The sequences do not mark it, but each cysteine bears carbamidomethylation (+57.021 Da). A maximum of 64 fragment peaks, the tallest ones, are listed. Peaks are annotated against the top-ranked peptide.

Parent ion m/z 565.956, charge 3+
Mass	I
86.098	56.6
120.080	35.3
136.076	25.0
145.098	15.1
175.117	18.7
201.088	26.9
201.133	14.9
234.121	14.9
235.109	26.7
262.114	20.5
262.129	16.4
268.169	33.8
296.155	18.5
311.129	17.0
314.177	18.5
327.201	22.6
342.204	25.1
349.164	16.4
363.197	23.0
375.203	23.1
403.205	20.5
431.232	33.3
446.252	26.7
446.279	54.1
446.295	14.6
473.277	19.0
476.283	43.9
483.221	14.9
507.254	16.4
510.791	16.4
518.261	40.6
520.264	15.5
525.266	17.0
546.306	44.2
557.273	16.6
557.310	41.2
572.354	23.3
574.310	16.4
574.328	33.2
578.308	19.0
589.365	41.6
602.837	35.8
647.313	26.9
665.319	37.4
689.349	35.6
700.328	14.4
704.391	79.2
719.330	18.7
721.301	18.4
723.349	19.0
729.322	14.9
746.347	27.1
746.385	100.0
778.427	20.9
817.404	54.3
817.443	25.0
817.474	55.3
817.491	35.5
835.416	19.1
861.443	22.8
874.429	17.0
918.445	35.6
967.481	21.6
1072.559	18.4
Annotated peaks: 175.117: y1 +R, 446.279: y4 +GTL, 574.328: y5 +Q, 689.349: y6 +D, 746.385: y7 +G, 817.404: y8 +A, 518.261: b5, 665.319: b6 +F, 778.427: b7 +L, 557.310: y5-NH3, 647.313: b6-H2O, 861.443: b8-H2O, 525.266: int YFLT, 86.098: imm(L/I), 120.080: imm(F), 136.076: imm(Y)
Putative peptide: SPGLYFLTAGDQGTLR
Reliability: high
PTMs: none; Chemical formula: C76H118N20O24; Intensity explained: 35%; Bond coverage: 9 of 15; Protein's organism: Homo sapiens; Order not fixed by the main ion series: S1-Y5, G13-L15

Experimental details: Organism: Homo sapiens. The sample: strain: 201B7 induced pluripotent stem cell line (passage 32); material: cell lysate tryptic digest. The protein sample was treated with trypsin for digestion. Mass spectrometer: TripleTOF 5600.